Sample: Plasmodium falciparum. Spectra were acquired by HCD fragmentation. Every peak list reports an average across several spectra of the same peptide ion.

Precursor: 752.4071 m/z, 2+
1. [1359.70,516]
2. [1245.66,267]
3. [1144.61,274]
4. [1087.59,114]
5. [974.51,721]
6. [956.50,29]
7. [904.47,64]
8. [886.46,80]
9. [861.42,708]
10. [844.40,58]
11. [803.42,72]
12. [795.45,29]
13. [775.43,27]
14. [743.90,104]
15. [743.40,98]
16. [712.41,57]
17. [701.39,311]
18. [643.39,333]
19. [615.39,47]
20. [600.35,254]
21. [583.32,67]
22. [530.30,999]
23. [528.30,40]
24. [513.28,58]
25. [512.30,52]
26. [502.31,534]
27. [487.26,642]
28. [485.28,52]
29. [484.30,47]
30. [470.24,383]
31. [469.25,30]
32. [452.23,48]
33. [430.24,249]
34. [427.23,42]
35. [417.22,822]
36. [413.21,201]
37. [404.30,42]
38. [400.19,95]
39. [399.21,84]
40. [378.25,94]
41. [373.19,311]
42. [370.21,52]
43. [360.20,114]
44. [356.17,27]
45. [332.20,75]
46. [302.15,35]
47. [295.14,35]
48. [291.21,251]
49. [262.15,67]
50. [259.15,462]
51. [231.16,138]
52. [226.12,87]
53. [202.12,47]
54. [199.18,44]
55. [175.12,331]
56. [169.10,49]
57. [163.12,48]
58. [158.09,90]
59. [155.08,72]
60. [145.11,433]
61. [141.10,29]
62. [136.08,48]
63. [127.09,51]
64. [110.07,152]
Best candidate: [+144.1021]-NTGIIC[+57.0215]TIGPASR - 99%
Mods: an iTRAQ 4-plex tag on the N-terminus and carbamidomethylation on C6
Elemental formula: C60[13C]3H110N19[15N]O20S
Theoretical neutral mass: 1502.7997 Da
Identified fragments: b4+ (530.30), b3+ (417.22), y9+ (974.51), y8+ (861.42), y5+ (487.26), a4+ (502.31), b1+ (259.15), whole tag (145.11), y5-NH3+ (470.24), b5+ (643.39), y1+ (175.12), y7+ (701.39), y11+ (1144.61), y12+ (1245.66), y6+ (600.35), y4+ (430.24), y4-NH3+ (413.21), a1+ (231.16), y10+ (1087.59), b2+ (360.20), precursor-NH3++ (743.90), precursor-H2O++ (743.40), b3-NH3+ (400.19), y1-NH3+ (158.09), internal GPA (226.12), b3-H2O+ (399.21), b7-H2O+ (886.46), a2+ (332.20), internal GP (155.08), b6+ (803.42), y2+ (262.15), y6-NH3+ (583.32), b7+ (904.47), y8-NH3+ (844.40), b4-NH3+ (513.28), b4-H2O+ (512.30), internal GP-CO (127.09), internal PA (169.10), a5+ (615.39), y5-H2O+ (469.25), y9-H2O+ (956.50), internal PA-CO (141.10), a6+ (775.43)